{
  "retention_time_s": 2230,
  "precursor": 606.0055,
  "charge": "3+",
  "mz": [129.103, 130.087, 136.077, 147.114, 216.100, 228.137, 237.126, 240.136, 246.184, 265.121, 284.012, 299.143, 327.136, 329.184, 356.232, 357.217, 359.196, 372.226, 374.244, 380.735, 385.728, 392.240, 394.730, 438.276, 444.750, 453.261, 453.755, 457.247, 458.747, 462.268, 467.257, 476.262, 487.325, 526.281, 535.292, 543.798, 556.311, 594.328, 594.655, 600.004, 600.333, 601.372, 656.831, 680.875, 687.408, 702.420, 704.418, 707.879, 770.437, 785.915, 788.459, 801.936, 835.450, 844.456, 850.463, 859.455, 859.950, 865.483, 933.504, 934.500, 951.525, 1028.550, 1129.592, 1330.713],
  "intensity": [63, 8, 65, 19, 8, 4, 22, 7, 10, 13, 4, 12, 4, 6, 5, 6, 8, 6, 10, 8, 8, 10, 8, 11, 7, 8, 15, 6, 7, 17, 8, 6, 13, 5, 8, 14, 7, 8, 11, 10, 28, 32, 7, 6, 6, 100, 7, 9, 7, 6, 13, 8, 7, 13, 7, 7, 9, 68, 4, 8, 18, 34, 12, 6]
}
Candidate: KTEKSLTYYTNLQVK (0.99)
Mods: none; Elemental formula: C82H134N20O26; Mass error: +9.3 ppm; Explained intensity: 77%; Bond coverage: 11 of 14; Protein match: Mechanosensitive cation channel TMEM63A (TMEM63A, O94886); Protein positions: 278-292; Taxon: Homo sapiens; Residues whose order the peaks leave open: T2-E3, K4-L6
Matched peaks:
y6 702.420
y7 865.483
imm. Y 136.077
y1-18 129.103
y8 1028.550
y5 601.372
precursor-17^3 600.333
int TY-28 237.126
y1 147.114
b8 951.525
y14^2 844.456
y4 487.325
b7 788.459
int TY 265.121
int YY-28 299.143
y9 1129.592
y2 246.184
precursor-18^3 600.004
y3 374.244
b8-18^2 467.257
y1-17 130.087
b3 359.196
b7^2 394.730
int TN 216.100
b8-17 934.500
b7-18^2 385.728
b7-18 770.437
b14^2 835.450
b5-18 556.311
b11-17^2 656.831
y3-17 357.217
b8^2 476.262
int TNLQ 457.247
b6 687.408
int TNL 329.184
b13^2 785.915
y3-18 356.232
int YY 327.136
b8-18 933.504
int NL 228.137

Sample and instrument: The sample under study is from Homo sapiens. Proteins were cut into peptides with trypsin. The fragments were produced by HCD.